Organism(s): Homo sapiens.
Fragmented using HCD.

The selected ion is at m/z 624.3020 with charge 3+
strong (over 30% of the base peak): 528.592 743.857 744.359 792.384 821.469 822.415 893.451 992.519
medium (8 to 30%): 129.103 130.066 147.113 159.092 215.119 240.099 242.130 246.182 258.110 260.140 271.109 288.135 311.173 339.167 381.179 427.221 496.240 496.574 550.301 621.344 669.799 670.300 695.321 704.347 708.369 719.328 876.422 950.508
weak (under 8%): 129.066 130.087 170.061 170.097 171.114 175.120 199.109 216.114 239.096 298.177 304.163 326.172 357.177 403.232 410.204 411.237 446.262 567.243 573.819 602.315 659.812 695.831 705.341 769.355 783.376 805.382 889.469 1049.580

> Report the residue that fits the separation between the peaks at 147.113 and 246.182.
The distance between the peaks is 99.069, which fits the residue mass of valine (V), 99.068.

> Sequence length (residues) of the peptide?
Its length is 18 residues.

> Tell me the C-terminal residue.
Lysine, symbol K.

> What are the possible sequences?
1. WTPPADGEGAGKEEAEVK | 0.99

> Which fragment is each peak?
* 129.103 = y1-H2O
* 130.087 = y1-NH3
* 147.113 = y1
* 159.092 = imm(W)
* 215.119 = y4-NH3++
* 240.099 = internal EGA-H2O
* 246.182 = y2
* 258.110 = internal EGA
* 260.140 = a2
* 288.135 = b2
* 381.179 = internal PPAD
* 446.262 = y4
* 496.240 = y15+++
* 496.574 = y15+++ isotope
* 528.592 = y16+++
* 567.243 = internal PPADGE
* 659.812 = y13++
* 704.347 = y6
* 743.857 = y15++
* 744.359 = y15++ isotope
* 783.376 = y16-H2O++
* 792.384 = y16++
* 889.469 = y8